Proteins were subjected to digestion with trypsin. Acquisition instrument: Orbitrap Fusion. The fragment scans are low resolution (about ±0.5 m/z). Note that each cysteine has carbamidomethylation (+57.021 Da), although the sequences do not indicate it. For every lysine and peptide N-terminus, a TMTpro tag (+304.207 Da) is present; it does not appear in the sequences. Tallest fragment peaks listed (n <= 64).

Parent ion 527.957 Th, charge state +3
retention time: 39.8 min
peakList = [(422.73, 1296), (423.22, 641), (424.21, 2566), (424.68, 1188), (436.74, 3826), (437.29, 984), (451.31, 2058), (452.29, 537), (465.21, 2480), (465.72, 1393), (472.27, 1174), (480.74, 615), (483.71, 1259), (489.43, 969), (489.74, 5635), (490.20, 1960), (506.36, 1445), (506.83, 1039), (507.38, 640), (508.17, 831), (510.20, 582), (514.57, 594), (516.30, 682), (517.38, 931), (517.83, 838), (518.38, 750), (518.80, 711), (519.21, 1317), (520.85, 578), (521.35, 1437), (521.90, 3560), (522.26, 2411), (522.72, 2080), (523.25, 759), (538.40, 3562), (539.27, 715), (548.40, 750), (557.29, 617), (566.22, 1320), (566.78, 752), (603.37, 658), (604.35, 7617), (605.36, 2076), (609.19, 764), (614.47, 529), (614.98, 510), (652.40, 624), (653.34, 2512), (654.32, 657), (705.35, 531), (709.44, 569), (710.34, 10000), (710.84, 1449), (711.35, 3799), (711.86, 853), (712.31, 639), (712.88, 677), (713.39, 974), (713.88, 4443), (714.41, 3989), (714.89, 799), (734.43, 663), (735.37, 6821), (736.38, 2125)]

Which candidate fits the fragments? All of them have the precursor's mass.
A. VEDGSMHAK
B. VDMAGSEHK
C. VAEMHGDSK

Option: C; peptide: VAEMHGDSK. Compare the matched b and y ions: 4 for A, 3 for B and 12 for C.

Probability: 99%
What each peak is: 424.21 = y5++; 436.74 = b5++; 451.31 = y1; 452.29 = y1 isotope; 465.21 = b6++; 489.74 = y6++; 521.35 = y2-NH3; 521.90 = prec-H2O+++; 538.40 = y2; 539.27 = y2 isotope; 566.22 = b8++; 604.35 = b3; 605.36 = b3 isotope; 653.34 = y3; 654.32 = y3 isotope; 710.34 = y4; 735.37 = b4; 736.38 = b4 isotope